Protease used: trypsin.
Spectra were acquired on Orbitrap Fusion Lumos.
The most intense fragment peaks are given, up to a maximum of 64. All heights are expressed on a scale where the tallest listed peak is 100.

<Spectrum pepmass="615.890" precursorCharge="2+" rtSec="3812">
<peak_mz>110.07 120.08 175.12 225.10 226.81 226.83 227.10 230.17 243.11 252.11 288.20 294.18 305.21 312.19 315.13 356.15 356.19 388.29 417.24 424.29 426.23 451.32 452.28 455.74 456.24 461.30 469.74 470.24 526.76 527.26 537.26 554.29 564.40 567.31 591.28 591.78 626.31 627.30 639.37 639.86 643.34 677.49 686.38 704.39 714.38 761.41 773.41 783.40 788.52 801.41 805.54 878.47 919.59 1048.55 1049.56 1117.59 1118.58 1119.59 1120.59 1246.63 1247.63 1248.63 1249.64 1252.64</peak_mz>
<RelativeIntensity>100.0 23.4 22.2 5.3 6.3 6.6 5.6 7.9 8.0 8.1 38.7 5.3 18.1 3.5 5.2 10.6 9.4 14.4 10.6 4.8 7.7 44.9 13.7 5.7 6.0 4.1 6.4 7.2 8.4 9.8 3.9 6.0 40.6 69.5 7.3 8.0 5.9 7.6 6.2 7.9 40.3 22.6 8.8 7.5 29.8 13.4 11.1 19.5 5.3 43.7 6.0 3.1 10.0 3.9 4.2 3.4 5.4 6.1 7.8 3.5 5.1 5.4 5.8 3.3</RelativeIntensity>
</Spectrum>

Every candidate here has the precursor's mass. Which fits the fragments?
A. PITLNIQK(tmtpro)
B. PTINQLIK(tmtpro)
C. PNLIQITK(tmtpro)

Best fit: B
The b and y ion matches total 3 for A, 8 for B and 1 for C.

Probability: 99%
Interpreted peaks: y1 at 451.32, y2 at 564.40, y3 at 677.49, y4 at 805.54, y5 at 919.59, b3 at 312.19, b4 at 426.23, b5 at 554.29, y4-NH3 at 788.52, b3-H2O at 294.18, b5-NH3 at 537.26, whole tag at 305.21